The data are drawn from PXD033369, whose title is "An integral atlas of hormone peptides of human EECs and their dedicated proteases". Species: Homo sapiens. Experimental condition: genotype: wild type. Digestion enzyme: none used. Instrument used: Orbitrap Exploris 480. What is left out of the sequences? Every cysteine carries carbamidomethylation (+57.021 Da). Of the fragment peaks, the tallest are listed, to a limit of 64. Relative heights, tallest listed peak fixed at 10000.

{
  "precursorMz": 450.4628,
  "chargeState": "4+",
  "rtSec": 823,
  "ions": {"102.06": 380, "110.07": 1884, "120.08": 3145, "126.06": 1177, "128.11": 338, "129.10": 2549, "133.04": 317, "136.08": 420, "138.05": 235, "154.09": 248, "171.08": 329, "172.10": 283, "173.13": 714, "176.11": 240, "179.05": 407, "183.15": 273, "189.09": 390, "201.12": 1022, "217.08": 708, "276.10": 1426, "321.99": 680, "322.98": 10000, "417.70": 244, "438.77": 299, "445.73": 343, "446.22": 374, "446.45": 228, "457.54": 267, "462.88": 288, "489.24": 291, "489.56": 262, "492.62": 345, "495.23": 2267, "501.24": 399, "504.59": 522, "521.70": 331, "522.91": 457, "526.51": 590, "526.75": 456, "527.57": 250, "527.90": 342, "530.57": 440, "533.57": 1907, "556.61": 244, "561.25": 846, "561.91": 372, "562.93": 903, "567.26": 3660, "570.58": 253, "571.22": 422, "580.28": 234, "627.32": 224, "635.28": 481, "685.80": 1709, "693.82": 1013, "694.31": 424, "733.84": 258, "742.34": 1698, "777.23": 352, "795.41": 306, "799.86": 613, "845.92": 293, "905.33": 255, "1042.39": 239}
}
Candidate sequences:
* VTDLTKVHKECCHGD, probability 99%
Chemical formula: C73H119N23O26S2; Theoretical neutral mass: 1797.8138 Da; Precursor error: +4.6 ppm; Intensity explained: 35%; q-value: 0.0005; Protein's organism: Bos taurus; Observed mass: 1797.822 Da
Labelled peaks:
102.06,imm. E
110.07,imm. H
133.04,imm. C(cam)
173.13,a2
201.12,b2
457.54,y11 3+
495.23,y12 3+
521.70,y8 2+
533.57,y13 3+
567.26,y14 3+
635.28,y10 2+
685.80,y11 2+
733.84,y12-NH3 2+
742.34,y12 2+
777.23,y6
799.86,y13 2+
905.33,y7
1042.39,y8